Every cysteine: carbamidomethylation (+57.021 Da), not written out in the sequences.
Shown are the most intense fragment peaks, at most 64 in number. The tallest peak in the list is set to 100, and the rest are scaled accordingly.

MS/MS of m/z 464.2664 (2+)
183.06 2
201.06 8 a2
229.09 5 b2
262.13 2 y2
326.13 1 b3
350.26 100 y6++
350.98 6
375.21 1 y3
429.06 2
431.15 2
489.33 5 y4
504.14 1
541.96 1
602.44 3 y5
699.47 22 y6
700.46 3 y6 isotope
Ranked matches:
1) DLPLNLSR	0.85
2) DLPVQRVT	0.15
More than one peptide fits the precursor and some of the fragments.
Formula: C40H70N12O13; Theoretical neutral mass: 926.5185 Da; Mass error: -0.3 ppm; Share of listed intensity explained: 92%; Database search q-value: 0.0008; Protein match: Heat shock protein 90 homolog (swo1, P41887); Observed mass: 926.518 Da; Termini: one end was not made by the enzyme; Order taken from the database: D1-L2, S7-R8

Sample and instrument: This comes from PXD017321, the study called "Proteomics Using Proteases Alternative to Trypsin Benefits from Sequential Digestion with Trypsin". organism=Schizosaccharomyces pombe OY26. Experimental condition: strain: oy26; material: whole cell lysate; extract: in-gel digest with AspN. Enzymatic digestion was performed using Asp-N. Mass spectrometer LTQ Orbitrap Elite, fragmentation CID. Fragment tolerance: 0.5 m/z.